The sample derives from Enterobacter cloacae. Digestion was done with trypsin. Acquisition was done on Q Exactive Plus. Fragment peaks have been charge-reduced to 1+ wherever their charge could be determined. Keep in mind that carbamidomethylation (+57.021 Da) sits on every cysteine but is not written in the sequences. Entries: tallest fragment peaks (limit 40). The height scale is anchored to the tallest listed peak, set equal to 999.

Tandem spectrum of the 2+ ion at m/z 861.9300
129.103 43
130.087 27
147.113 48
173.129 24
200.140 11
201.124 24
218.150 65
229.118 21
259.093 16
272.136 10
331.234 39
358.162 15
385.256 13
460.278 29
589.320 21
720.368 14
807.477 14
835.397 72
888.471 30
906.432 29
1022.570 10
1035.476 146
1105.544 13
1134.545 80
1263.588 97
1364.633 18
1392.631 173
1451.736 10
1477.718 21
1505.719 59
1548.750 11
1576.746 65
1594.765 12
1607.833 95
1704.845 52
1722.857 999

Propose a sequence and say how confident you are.
DRFSLTDAEVEELAK - 99%

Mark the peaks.
| m/z | ion |
|---|---|
| 129.103 | y1-H2O |
| 130.087 | y1-NH3 |
| 147.113 | y1 |
| 200.140 | y2-H2O |
| 201.124 | y2-NH3 |
| 218.150 | y2 |
| 229.118 | int. EV |
| 259.093 | int. EE |
| 272.136 | b2 |
| 331.234 | y3 |
| 358.162 | int. EVE |
| 460.278 | y4 |
| 589.320 | y5 |
| 720.368 | b6 |
| 835.397 | b7 |
| 888.471 | y8 |
| 906.432 | b8 |
| 1035.476 | b9 |
| 1134.545 | b10 |
| 1263.588 | b11 |
| 1364.633 | a12 |
| 1392.631 | b12 |
| 1451.736 | y13 |
| 1477.718 | a13 |
| 1505.719 | b13 |
| 1548.750 | a14 |
| 1576.746 | b14 |
| 1607.833 | y14 |
| 1722.857 | p |